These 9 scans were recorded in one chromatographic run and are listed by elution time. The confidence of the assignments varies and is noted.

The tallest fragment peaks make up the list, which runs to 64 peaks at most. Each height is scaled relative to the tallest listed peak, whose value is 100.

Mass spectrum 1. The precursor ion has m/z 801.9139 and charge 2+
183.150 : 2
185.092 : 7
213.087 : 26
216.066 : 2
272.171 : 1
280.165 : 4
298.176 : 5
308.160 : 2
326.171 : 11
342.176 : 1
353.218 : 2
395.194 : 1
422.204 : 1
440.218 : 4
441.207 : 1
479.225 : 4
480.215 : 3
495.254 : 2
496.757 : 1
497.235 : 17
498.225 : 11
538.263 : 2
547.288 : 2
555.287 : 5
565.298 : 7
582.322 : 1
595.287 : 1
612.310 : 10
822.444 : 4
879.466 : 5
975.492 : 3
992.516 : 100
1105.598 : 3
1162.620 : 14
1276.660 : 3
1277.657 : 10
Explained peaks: nothing assigned
Matches: unassigned
Observed mass: 1601.813 Da

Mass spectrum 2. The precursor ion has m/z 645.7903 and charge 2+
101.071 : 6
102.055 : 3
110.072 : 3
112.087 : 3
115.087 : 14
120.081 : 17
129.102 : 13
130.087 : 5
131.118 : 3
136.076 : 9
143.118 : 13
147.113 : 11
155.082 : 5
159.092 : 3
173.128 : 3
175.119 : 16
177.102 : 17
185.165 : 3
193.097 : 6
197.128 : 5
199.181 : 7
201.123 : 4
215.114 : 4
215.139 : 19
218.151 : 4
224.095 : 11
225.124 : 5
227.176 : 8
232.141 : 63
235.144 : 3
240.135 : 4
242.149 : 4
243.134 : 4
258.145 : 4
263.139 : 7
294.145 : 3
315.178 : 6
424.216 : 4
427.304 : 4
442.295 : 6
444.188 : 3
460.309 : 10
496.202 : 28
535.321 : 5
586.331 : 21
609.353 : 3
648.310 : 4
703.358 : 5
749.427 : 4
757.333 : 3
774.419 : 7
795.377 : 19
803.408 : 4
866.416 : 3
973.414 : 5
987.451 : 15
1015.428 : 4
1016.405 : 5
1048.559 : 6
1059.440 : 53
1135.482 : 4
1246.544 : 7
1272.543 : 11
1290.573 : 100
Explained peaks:
mz,ion
175.119,y1 +R
232.141,y2 +G
648.310,y6
795.377,y7 +F
258.145,b3 +GTV
496.202,b5 +TD[Cation:Na]
1059.440,b10
215.114,y2-NH3
1015.428,y9-H2O
1016.405,y9-NH3
240.135,b3-H2O
1290.573,prec
112.087,R-NH3 immonium
120.081,F immonium
Matches: {"GTVTDFPGFDGR with a sodium ion in place of a proton (+21.982 Da) (unlocalised)": "40%"}
Observed mass: 1289.566 Da

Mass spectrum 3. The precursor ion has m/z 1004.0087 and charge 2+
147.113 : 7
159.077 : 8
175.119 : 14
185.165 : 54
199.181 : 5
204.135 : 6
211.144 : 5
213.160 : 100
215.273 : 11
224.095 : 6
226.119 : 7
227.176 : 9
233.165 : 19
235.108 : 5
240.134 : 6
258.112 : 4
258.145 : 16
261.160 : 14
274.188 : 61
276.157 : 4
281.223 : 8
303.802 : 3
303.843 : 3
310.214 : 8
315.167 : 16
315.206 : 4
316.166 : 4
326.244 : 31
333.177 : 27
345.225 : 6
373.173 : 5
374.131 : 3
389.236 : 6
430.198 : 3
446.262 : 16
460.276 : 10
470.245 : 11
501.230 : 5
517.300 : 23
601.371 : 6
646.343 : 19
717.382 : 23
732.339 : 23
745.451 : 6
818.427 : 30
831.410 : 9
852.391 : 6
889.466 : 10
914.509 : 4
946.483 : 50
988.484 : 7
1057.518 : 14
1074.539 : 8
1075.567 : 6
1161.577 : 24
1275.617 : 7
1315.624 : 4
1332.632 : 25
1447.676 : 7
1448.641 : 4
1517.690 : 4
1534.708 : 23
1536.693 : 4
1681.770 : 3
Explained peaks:
mz,ion
147.113,y1 +K
333.177,y2 +E[Carbamidomethyl]
446.262,y3 +I
517.300,y4 +A
646.343,y5 +E
717.382,y6 +A
818.427,y7 +T
889.466,y8 +A
946.483,y9 +G
1074.539,y10 +Q
1161.577,y11 +S
1275.617,y12 +N
1332.632,y13 +G
1447.676,y14 +D
1534.708,y15 +S
1681.770,y16 +F
213.160,b2 +VL
326.244,b3 +L
315.167,y2-H2O
1057.518,y10-NH3
1315.624,y13-NH3
1517.690,y15-NH3
185.165,a2
199.181,internal-LL-CO
227.176,internal-LL
233.165,internal-LF-CO
235.108,internal-FS
261.160,internal-LF
373.173,internal-ATAE
374.131,internal-SDGN
Matches: {"VLLFSDGNSQGATAEAIE[Carbamidomethyl]K": "65%", "VLLFSDGNSQGATAE[Carbamidomethyl]AIEK": "5%"}
Same sequence; the site is what is uncertain.
Observed mass: 2006.003 Da

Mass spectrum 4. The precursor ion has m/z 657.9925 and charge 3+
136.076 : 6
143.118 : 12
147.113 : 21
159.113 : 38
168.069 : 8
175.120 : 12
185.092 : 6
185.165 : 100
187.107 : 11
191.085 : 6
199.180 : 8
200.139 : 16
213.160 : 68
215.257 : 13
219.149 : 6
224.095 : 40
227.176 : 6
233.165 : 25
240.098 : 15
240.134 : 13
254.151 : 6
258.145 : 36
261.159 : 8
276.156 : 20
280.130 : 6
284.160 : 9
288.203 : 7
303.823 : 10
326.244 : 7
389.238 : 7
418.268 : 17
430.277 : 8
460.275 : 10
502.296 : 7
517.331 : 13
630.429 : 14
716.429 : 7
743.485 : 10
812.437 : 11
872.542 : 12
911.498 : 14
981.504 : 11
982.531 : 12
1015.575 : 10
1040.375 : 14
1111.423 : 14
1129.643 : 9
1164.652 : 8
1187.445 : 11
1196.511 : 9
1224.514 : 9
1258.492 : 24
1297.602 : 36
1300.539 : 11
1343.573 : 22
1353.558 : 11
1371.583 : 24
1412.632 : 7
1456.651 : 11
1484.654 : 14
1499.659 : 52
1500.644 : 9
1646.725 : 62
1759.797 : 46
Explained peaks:
mz,ion
147.113,y1 +K
276.156,y2 +E
389.238,y3 +I
460.275,y4 +A
1297.602,y13
1412.632,y14 +D
1499.659,y15 +S
1646.725,y16 +F
1759.797,y17 +L
213.160,b2 +VL
326.244,b3 +L
258.145,y2-H2O
185.165,a2
199.180,internal-LL-CO
227.176,internal-LL
233.165,internal-LF-CO
261.159,internal-LF
Matches: {"VLLFSDGNSQGATAEAIEK and a sodium ion in place of a proton (+21.982 Da), position not fixed by the fragments": "90%"}
Source protein: Collagen alpha-1(VI) chain (Col6a1, Q04857)
Observed mass: 1970.956 Da

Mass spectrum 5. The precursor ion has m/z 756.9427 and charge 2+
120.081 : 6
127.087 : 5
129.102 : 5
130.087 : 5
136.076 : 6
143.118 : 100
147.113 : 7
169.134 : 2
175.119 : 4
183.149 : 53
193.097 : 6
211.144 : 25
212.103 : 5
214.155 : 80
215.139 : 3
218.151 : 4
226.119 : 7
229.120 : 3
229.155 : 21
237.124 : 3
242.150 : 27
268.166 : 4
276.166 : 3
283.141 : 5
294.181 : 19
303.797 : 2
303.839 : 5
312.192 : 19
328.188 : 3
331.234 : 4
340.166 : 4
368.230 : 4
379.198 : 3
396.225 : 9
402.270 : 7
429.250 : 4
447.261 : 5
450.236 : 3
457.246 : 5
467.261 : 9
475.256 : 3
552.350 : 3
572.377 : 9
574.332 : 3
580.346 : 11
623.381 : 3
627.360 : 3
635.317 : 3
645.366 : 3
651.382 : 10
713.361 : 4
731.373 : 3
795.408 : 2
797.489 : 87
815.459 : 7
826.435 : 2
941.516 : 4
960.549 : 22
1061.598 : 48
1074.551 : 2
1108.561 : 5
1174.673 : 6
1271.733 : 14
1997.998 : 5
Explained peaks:
mz,ion
147.113,y1 +K
218.151,y2 +A
331.234,y3 +L
402.270,y4 +A
572.377,y6 +GL
797.489,y8 +PQ
960.549,y9 +Y
1061.598,y10 +T
1174.673,y11 +I
1271.733,y12 +P
242.150,b2 +[Carbamidomethyl]-LA
941.516,b8
129.102,y1-H2O
130.087,y1-NH3
627.360,y12-H2O^2
143.118,a1
214.155,a2
183.149,internal-PI-CO
211.144,internal-PI
215.139,internal-IT
226.119,internal-PQ
283.141,internal-PQG
294.181,internal-PIT-H2O
312.192,internal-PIT
396.225,internal-PQGL
467.261,internal-PQGLA
475.256,internal-PITY
580.346,internal-PQGLAL
136.076,Y immonium
Matches: {"[Carbamidomethyl]-LAPITYPQGLALAK": "70%"}
Observed mass: 1511.871 Da

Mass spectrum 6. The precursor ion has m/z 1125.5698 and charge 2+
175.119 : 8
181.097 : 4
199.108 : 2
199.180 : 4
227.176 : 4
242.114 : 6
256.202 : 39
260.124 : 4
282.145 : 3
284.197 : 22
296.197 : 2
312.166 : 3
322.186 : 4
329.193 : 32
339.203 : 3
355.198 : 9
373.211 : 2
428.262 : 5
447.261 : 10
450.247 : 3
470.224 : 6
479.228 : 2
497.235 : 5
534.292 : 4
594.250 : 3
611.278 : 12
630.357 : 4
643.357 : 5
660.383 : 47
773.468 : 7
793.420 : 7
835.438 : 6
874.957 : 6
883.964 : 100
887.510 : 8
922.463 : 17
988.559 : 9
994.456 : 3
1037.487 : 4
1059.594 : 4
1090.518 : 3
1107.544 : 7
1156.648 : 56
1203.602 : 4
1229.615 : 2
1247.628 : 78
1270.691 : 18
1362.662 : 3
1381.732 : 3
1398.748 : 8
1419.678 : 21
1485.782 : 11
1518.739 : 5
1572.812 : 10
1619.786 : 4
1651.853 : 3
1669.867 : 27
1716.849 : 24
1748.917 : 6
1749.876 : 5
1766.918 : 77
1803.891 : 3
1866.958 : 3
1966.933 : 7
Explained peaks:
mz,ion
175.119,y1 +R
329.193,y3 +PG
428.262,y4 +V
630.357,y6 +TT
793.420,y7 +Y
922.463,y8 +E
1037.487,y9 +D
1247.628,y11 +PI
1362.662,y12 +D
1419.678,y13 +G
1518.739,y14 +V
1619.786,y15 +T
1716.849,y16 +P
1803.891,y17 +S
1966.933,y18 +Y
284.197,b2 +[Carbamidomethyl]-II
447.261,b3 +Y
534.292,b4 +S
312.166,y3-NH3
1229.615,y11-H2O
256.202,a2
355.198,internal-PTVG
470.224,internal-PTVGD
Matches: {"[Carbamidomethyl]-IIYSPTVGDPIDEYTTVPGR": "70%"}
Observed mass: 2249.125 Da

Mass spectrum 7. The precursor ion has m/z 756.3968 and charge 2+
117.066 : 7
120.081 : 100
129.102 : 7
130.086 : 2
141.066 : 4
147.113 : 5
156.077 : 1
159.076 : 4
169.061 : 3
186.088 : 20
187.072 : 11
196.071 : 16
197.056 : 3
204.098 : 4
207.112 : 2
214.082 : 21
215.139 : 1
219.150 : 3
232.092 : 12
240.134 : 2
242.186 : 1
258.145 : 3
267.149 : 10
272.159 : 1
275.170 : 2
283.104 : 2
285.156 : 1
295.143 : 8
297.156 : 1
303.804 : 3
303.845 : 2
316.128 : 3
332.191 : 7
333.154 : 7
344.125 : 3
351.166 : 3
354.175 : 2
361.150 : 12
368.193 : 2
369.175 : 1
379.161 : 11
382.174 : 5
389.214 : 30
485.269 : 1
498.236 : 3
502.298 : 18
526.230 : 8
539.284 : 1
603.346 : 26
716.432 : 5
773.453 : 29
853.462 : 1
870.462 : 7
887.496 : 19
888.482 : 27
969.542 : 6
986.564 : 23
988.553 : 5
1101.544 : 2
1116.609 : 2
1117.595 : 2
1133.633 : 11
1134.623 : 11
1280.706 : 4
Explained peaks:
mz,ion
147.113,y1 +K
275.170,y2 +Q
332.191,y3 +G
389.214,y4 +G
502.298,y5 +L
603.346,y6 +T
716.432,y7 +L
773.453,y8 +G
887.496,y9 +N
986.564,y10 +V
1133.633,y11 +F
1280.706,y12 +F
232.092,b2 +[Carbamidomethyl]-SS
379.161,b3 +F
526.230,b4 +F
129.102,y1-H2O
130.086,y1-NH3
258.145,y2-NH3
485.269,y5-NH3
870.462,y9-NH3
969.542,y10-NH3
1116.609,y11-NH3
214.082,b2-H2O
361.150,b3-H2O
117.066,a1
204.098,a2
351.166,a3
498.236,a4
186.088,internal-GQ
215.139,internal-LT
267.149,internal-FF-CO
272.159,internal-GLT
285.156,internal-NGL
295.143,internal-FF
382.174,internal-SFF
120.081,F immonium
Matches: {"[Carbamidomethyl]-SSFFVNGLTLGGQK": "70%"}
Observed mass: 1510.779 Da

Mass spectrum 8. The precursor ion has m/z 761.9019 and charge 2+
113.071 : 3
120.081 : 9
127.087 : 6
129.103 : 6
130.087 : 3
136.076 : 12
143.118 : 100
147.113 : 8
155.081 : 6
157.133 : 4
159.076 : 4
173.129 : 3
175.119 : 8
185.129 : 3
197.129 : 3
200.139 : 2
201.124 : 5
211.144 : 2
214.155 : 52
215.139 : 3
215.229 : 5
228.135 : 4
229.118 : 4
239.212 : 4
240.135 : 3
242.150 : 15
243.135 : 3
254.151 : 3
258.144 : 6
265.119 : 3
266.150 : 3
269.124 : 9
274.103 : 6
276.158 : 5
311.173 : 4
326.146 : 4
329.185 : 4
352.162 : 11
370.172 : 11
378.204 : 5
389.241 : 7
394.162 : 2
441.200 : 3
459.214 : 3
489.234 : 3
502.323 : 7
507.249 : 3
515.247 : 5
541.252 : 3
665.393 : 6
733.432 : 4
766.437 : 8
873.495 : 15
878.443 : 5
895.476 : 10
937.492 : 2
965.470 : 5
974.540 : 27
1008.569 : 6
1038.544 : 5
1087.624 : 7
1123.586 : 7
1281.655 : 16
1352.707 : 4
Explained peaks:
mz,ion
147.113,y1 +K
276.158,y2 +E
389.241,y3 +L
502.323,y4 +L
665.393,y5 +Y
766.437,y6 +T
895.476,y7 +E
1008.569,y8 +I
1123.586,y9 +D
1281.655,y11 +SA
1352.707,y12 +A
242.150,b2 +[Carbamidomethyl]-LA
329.185,b3 +S
515.247,b5 +AD
129.103,y1-H2O
130.087,y1-NH3
258.144,y2-H2O
878.443,y7-NH3
311.173,b3-H2O
143.118,a1
214.155,a2
159.076,internal-AS
201.124,internal-DI-CO
215.139,internal-IE-CO
229.118,internal-DI
243.135,internal-IE
265.119,internal-TY
274.103,internal-SAD
378.204,internal-TYL
394.162,internal-ETY
507.249,internal-IETY
136.076,Y immonium
Matches: {"[Carbamidomethyl]-LASADIETYLLEK": "85%"}
Modifications: carbamidomethylation on the N-terminus
Cleavages seen: 12 of 12
Observed mass: 1521.789 Da

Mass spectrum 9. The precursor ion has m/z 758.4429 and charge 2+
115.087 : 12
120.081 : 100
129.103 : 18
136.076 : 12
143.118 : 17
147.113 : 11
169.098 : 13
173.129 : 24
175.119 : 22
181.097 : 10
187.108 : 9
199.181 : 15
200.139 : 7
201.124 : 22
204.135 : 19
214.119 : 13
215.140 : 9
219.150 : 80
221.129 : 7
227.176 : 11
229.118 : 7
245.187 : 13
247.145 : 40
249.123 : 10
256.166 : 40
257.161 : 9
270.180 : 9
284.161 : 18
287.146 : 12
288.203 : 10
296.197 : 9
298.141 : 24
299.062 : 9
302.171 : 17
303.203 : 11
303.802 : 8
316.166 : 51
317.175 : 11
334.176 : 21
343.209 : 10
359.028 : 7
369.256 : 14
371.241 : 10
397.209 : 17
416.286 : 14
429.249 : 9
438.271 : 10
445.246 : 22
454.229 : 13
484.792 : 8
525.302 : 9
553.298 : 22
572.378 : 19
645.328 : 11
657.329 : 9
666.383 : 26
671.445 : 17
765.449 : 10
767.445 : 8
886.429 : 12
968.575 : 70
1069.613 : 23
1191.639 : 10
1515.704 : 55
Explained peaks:
mz,ion
147.113,y1 +K
204.135,y2 +G
303.203,y3 +V
416.286,y4 +L
572.378,y6 +GV
671.445,y7 +V
968.575,y10 +PAE
484.792,y10^2
1069.613,y11 +T
247.145,b2 +FV
334.176,b3 +S
129.103,y1-H2O
187.108,y2-NH3
316.166,b3-H2O
429.249,b4-H2O
219.150,a2
169.098,internal-PA
173.129,internal-SI-CO
201.124,internal-SI
215.140,internal-IT
229.118,internal-EV
256.166,internal-VGV
270.180,internal-GVL
284.161,internal-SIT-H2O
298.141,internal-PAE
302.171,internal-SIT
397.209,internal-PAEV
454.229,internal-PAEVG
553.298,internal-PAEVGV
120.081,F immonium
Matches: {"FVSITPAEVGVLVGK": "99%"}
Modifications: none
Cleavages seen: 10 of 14
Source protein: Profilin-1 (Pfn1, P62962)
Observed mass: 1514.871 Da
Cleavage: one end was not made by the enzyme

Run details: Sample from Mus musculus. Recorded for this sample: strain: C57BL/6; material: knee joint cartilage; health: osteoarthritis (anterior cruciate ligament transection). Digestion was done with trypsin. Instrument | Q Exactive HF.